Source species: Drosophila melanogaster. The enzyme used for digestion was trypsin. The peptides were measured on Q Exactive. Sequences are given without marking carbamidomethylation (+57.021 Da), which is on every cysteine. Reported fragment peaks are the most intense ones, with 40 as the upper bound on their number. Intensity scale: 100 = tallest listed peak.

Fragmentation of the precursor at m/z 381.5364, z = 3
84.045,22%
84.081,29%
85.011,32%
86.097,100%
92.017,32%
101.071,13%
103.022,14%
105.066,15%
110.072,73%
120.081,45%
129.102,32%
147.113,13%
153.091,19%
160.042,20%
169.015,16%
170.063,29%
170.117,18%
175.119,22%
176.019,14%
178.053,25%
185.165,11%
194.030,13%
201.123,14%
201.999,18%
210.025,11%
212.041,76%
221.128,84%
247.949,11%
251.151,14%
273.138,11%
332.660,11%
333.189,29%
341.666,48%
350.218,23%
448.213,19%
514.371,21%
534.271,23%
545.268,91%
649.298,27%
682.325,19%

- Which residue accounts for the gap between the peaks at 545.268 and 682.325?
  The match is histidine (H): gap 137.057, residue mass 137.059.

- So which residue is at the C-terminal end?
  R (arginine).

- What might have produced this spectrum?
  TFVIHPDTGR
Estimated probability: 98%

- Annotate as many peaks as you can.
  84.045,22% n/a
84.081,29% n/a
85.011,32% n/a
86.097,100% Imm-L/I
92.017,32% n/a
101.071,13% n/a
103.022,14% n/a
105.066,15% n/a
110.072,73% Imm-H
120.081,45% Imm-F
129.102,32% n/a
147.113,13% n/a
153.091,19% n/a
160.042,20% n/a
169.015,16% n/a
170.063,29% n/a
170.117,18% n/a
175.119,22% y1
176.019,14% n/a
178.053,25% n/a
185.165,11% n/a
194.030,13% n/a
201.123,14% n/a
201.999,18% n/a
210.025,11% n/a
212.041,76% n/a
221.128,84% a2
247.949,11% n/a
251.151,14% int IH
273.138,11% y5^2+
332.660,11% y6-H2O^2+
333.189,29% y3
341.666,48% y6^2+
350.218,23% int VIH
448.213,19% y4
514.371,21% n/a
534.271,23% n/a
545.268,91% y5
649.298,27% n/a
682.325,19% y6

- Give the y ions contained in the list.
  y1, y3, y4, y5 and y6.